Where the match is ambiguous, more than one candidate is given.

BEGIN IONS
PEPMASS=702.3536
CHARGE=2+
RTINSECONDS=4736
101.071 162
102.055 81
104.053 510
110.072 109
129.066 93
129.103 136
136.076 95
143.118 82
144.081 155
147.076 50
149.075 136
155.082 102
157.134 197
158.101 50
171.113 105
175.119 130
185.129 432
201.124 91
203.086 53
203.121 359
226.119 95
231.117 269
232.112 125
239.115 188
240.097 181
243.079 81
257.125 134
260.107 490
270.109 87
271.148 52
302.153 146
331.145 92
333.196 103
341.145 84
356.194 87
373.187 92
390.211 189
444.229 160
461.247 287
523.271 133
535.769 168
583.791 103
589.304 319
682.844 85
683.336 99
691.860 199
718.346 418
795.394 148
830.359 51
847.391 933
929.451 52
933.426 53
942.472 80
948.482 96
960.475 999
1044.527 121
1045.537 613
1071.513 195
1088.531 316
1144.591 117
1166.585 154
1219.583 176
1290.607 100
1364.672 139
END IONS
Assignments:
147.076  y1
390.211  y3
461.247  y4
589.304  y5
718.346  y6
847.391  y7
960.475  y8
1088.531  y9
1219.583  y10
1290.607  y11
185.129  b2
444.229  b4
129.066  y1-H2O
373.187  y3-NH3
830.359  y7-NH3
942.472  y8-H2O
1071.513  y9-NH3
535.769  y9-H2O^2
157.134  a2
203.086  AM internal
232.112  MQ-CO internal
260.107  MQ internal
331.145  AMQ internal
101.071  imm. Q
102.055  imm. E
104.053  imm. M
Shortlist:
* LAMQLEEQASRQ | 0.99
Mods: none; Calculated monoisotopic mass: 1402.6875 Da; Precursor mass error: +3.7 ppm; Matched intensity: 57%; Organism: Homo sapiens; Residues whose order the peaks leave open: S10-R11

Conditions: Organism: Homo sapiens. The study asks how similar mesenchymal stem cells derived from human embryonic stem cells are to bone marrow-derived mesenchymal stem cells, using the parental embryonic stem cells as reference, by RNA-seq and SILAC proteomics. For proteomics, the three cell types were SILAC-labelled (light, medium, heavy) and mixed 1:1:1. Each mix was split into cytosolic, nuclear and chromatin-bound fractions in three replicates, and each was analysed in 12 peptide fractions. Conditions of this sample: material: cultured cells; method: SILAC triplex (light, medium, heavy), Q Exactive HCD DDA; mixed cell types: embryonic stem cells, embryonic stem cell-derived MSC, bone marrow-derived MSC; extract: cytosolic protein fraction; fraction: 2. Fragmentation | HCD.